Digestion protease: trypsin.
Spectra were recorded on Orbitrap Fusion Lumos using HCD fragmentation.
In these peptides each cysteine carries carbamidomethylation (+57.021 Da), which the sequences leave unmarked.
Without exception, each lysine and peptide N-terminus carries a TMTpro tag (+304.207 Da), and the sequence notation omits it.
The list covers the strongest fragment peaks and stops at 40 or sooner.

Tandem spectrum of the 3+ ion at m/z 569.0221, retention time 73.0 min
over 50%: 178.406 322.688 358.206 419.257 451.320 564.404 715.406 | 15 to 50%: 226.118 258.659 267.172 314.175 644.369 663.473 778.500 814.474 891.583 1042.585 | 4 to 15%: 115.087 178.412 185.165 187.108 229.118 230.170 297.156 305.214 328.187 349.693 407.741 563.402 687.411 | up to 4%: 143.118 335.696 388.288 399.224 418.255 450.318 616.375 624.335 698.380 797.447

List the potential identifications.
NPQAVLDVLK [0.99]

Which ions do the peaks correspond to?
y1+ (451.320), y2+ (564.404), y3+ (663.473), y4+ (778.500), y5+ (891.583), b1+ (419.257), b3+ (644.369), b4+ (715.406), b5+ (814.474), b7+ (1042.585), b4-NH3+ (698.380), b5-NH3+ (797.447), a3+ (616.375), a4+ (687.411), int. PQ (226.118), int. LD (229.118), int. PQA (297.156), int. VLD (328.187), int. AVLD (399.224), int. PQAVLD (624.335), cleaved tag (305.214)

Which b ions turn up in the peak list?
b1, b3, b4, b5 and b7.

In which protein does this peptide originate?
Serine/threonine-protein kinase PAK 2 (PAK2, Q13177), residues 119 to 128 (other genes whose proteins hold it: 1).